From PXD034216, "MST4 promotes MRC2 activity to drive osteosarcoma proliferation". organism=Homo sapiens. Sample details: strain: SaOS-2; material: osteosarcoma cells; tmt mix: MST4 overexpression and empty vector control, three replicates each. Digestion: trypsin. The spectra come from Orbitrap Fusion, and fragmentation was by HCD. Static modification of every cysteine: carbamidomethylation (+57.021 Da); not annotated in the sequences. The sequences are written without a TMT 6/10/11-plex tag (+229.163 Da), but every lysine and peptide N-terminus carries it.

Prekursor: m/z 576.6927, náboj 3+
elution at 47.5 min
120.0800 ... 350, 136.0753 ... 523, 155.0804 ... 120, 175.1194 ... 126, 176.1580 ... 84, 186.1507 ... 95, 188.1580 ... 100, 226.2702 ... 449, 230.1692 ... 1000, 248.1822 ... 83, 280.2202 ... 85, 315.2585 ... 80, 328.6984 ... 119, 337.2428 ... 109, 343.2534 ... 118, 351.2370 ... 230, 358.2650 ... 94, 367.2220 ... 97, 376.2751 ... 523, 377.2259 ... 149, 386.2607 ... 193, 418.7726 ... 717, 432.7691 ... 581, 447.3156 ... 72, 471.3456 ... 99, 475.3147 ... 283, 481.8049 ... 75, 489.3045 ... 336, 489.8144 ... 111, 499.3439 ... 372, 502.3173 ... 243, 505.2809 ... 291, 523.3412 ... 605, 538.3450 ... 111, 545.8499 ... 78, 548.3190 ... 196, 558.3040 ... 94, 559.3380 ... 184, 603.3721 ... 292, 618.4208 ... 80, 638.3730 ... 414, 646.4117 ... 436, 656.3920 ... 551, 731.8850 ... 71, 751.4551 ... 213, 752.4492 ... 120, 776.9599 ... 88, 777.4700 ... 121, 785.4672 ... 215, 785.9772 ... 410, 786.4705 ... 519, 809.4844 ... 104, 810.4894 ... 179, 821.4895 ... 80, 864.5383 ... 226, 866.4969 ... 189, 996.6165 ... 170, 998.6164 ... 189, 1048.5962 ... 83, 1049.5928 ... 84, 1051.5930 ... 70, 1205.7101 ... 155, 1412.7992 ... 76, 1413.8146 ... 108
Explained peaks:
m/z 376.2751: y1
m/z 523.3412: y2
m/z 638.3730: y3
m/z 751.4551: y4
m/z 351.2370: b2^2+
m/z 864.5383: b3
m/z 432.7691: b3^2+
m/z 489.3045: b4^2+
m/z 545.8499: b5^2+
m/z 1205.7101: b6
m/z 603.3721: b6^2+
m/z 358.2650: y1-18
m/z 367.2220: y4-18^2+
m/z 120.0800: imm(F)
m/z 136.0753: imm(Y)
m/z 230.1692: intact tag
Proposed sequence: KNYLIDFK
Match confidence: 0.99
Mods: only the fixed ones; Monoisotopic mass: 1727.0590 Da; Share of listed intensity explained: 40%; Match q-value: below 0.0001; Protein's organism: Homo sapiens; Neutral mass: 1727.056 Da; Order not shown by the fragments: K1-N2